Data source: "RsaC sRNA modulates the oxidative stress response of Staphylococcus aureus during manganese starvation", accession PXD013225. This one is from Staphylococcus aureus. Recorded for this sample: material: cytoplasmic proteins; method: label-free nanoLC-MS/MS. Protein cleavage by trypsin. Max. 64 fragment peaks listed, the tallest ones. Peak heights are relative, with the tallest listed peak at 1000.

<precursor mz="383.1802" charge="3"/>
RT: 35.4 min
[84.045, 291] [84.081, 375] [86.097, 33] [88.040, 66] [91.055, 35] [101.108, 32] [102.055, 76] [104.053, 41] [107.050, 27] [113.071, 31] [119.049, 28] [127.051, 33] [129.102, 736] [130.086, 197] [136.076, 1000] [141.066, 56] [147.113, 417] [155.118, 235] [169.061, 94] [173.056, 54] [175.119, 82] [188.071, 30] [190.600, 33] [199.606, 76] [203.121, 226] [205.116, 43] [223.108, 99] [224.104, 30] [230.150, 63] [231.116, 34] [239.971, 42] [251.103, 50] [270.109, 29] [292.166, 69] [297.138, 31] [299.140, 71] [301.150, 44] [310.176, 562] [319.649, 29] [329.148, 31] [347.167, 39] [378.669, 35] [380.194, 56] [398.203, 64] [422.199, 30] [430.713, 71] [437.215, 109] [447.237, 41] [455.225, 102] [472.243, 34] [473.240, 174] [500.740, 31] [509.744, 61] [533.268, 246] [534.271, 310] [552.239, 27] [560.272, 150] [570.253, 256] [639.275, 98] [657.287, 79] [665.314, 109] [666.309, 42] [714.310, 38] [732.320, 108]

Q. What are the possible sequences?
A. EGTKGDSYYK [confident]

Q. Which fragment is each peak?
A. 147.113 is y1 | 310.176 is y2 | 560.272 is y4 | 732.320 is y6 | 430.713 is y7^2 | 509.744 is y9^2 | 473.240 is b5 | 129.102 is y1-18 | 130.086 is y1-17 | 292.166 is y2-18 | 714.310 is y6-18 | 422.199 is y7-17^2 | 500.740 is y9-18^2 | 169.061 is b2-18 | 270.109 is b3-18 | 398.203 is b4-18 | 199.606 is b4-18^2 | 455.225 is b5-18 | 570.253 is b6-18 | 657.287 is b7-18 | 329.148 is b7-18^2 | 102.055 is a1 | 173.056 is internal GD | 223.108 is internal SY-28 | 230.150 is internal TK | 251.103 is internal SY | 301.150 is internal KGD | 84.045 is imm(E-18) | 84.081 is imm(K-17) | 88.040 is imm(D) | 101.108 is imm(K) | 136.076 is imm(Y)

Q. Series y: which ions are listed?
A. y1, y2, y4, y6, y7 and y9.

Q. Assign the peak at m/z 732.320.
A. m/z 732.320 corresponds to y6, i.e. the last 6 residues (GDSYYK), charge 1+.

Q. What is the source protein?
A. MntC (mntC, Q8VQS9), residues 289 to 298; the same sequence is also encoded elsewhere (other genes: 2).